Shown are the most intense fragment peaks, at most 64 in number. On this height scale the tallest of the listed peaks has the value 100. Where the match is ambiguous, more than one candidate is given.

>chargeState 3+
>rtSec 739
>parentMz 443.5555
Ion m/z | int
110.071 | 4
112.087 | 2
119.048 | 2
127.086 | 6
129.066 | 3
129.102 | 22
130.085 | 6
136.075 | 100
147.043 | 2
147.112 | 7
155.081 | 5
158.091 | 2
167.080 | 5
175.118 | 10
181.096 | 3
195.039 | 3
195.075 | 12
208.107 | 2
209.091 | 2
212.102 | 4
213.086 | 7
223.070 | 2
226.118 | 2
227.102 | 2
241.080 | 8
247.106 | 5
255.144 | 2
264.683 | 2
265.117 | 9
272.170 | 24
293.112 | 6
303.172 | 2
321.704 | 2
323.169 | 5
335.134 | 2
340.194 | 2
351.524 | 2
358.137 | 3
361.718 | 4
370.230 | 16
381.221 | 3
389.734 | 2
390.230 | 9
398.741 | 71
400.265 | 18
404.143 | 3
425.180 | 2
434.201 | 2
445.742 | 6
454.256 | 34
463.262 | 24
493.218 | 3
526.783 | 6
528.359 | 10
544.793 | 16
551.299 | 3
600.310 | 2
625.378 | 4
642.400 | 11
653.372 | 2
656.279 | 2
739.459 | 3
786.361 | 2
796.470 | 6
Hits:
1) EE(-18.01)YEGPNKKPR (0.80)
2) E(-18.01)EYEGPNKKPR (0.10)
Peak assignments (first sequence): immonium Y at 136.075 | y7(2+) at 398.741 | y8-H2O(2+) at 454.256 | y8(2+) at 463.262 | y2 at 272.170 | y3 at 400.265 | y9(2+) at 544.793 | y6(2+) at 370.230 | y5 at 642.400 | y4 at 528.359 | y1 at 175.118 | y7-NH3(2+) at 390.230 | internal-YE-CO at 265.117 | b2 at 241.080 | a2 at 213.086 | y7 at 796.470 | internal-YE at 293.112 | internal-GP-CO at 127.086 | internal-GP at 155.081 | y6-NH3(2+) at 361.718 | internal-PN at 212.102 | y5-NH3 at 625.378 | y6 at 739.459 | b3 at 404.143 | internal-PNK at 340.194 | y5(2+) at 321.704 | immonium R-NH3 at 112.087 | y1-NH3 at 158.091 | y10(2+) at 600.310 | b2-H2O at 223.070 | y2-NH3 at 255.144 | y4(2+) at 264.683

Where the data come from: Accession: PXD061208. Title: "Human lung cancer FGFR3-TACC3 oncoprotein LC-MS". The analysed material came from Homo sapiens. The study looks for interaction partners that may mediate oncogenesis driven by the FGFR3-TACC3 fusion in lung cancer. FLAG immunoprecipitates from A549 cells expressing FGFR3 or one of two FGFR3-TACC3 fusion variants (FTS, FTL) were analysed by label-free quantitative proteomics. Cleavage enzyme: trypsin. Instrument: Orbitrap Exploris 480; fragmentation: HCD.